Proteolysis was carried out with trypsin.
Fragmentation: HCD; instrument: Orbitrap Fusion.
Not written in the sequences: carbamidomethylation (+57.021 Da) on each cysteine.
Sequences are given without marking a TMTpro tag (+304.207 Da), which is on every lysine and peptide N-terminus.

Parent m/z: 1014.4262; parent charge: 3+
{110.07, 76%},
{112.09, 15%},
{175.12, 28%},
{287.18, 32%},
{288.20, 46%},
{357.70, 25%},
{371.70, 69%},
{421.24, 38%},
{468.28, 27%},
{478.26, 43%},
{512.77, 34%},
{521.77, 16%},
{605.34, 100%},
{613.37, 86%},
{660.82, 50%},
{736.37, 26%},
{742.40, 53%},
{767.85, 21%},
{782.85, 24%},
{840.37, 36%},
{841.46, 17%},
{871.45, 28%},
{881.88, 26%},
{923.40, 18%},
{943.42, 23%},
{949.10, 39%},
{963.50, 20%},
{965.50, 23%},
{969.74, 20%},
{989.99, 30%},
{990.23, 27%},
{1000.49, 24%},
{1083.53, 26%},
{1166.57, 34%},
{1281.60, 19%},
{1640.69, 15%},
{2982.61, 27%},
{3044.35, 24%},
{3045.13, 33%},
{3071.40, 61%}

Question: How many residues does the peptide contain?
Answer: The peptide has 21 residues.

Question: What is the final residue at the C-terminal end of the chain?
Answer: R (arginine).

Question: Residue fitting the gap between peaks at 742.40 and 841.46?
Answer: A difference of 99.06 is observed; it matches valine (V), residue mass 99.07.

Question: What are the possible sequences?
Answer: YHHVNSYDEDDT[+79.9663]T[+79.9663]EEEPVEIR
Probability correct: 0.99
Other contenders: nothing close

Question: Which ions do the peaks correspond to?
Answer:
mz,ion
175.12,y(1)
288.20,y(2)
613.37,y(5)
871.45,y(7)
1000.49,y(8)
468.28,b(1)
605.34,b(2)
742.40,b(3)
371.70,b(3)^2+
841.46,b(4)
421.24,b(4)^2+
478.26,b(5)^2+
521.77,b(6)^2+
660.82,b(8)^2+
782.85,b(10)^2+
840.37,b(11)^2+
1083.53,y(9)-98
512.77,b(6)-18^2+
881.88,b(12)-98^2+
110.07,immonium H
112.09,immonium R-17

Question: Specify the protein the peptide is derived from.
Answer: Microtubule-associated serine/threonine-protein kinase 1 (Mast1, Q9R1L5), residues 684 to 704.

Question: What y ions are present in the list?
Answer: y1, y2, y5, y7 and y8.